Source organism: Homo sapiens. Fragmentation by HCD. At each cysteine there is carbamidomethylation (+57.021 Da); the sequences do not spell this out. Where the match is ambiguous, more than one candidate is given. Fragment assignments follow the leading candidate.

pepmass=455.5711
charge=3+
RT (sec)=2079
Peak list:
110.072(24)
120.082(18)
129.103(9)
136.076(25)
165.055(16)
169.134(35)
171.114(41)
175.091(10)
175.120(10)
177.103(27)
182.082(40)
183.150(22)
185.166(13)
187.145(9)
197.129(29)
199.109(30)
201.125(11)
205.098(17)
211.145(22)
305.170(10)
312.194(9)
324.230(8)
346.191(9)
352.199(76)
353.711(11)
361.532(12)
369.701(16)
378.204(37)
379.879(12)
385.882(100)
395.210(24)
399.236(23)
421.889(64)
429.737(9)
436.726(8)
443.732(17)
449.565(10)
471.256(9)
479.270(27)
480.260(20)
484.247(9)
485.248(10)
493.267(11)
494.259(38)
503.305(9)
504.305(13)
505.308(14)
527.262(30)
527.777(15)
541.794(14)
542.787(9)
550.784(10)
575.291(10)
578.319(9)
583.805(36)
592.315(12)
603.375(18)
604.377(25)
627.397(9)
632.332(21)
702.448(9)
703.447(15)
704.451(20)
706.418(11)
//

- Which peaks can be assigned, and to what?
  182.08,y1
378.20,y3
527.26,y10^2
583.81,y11^2
632.33,y12^2
421.89,y12^3
199.11,b2
312.19,b3
494.26,b10^2
542.79,b11^2
592.32,b12^2
485.25,b10-H2O^2
171.11,a2
449.57,prec-H2O^3
110.07,immonium H
136.08,immonium Y

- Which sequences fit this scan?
  TPLSAAAHTHPVY (99%)